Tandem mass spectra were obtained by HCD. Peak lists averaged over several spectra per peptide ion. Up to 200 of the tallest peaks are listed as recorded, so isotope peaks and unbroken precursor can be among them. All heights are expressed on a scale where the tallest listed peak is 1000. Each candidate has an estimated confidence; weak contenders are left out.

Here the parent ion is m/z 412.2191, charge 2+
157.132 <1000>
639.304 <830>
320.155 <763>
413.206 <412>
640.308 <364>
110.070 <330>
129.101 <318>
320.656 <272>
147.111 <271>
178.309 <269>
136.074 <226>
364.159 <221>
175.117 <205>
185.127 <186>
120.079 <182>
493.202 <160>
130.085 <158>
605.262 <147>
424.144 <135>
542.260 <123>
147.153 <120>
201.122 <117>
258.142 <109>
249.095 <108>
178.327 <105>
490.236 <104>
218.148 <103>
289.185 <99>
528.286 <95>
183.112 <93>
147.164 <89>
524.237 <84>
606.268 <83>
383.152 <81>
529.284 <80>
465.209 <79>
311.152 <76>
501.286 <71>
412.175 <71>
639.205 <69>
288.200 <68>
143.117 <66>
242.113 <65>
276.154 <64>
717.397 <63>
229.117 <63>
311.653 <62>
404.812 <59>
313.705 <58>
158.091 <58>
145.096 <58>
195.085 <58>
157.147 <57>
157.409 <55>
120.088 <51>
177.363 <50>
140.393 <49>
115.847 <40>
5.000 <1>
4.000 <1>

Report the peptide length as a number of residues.
The peptide is 7 residues long.

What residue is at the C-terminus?
The residue is lysine (K).

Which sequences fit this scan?
1. ALPEHEK	98%

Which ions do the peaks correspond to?
157.13: a2 | 639.30: y5 | 320.16: y5^2 | 640.31: y5 isotope | 110.07: H immonium | 129.10: y1-H2O | 320.66: y5^2 isotope | 147.11: y1 | 364.16: internal-PEH | 185.13: b2 | 493.20: internal-PEHE | 130.09: y1-NH3 | 258.14: y2-H2O | 524.24: y4-H2O | 311.15: y5-H2O^2 | 276.15: y2 | 311.65: y5-H2O^2 isotope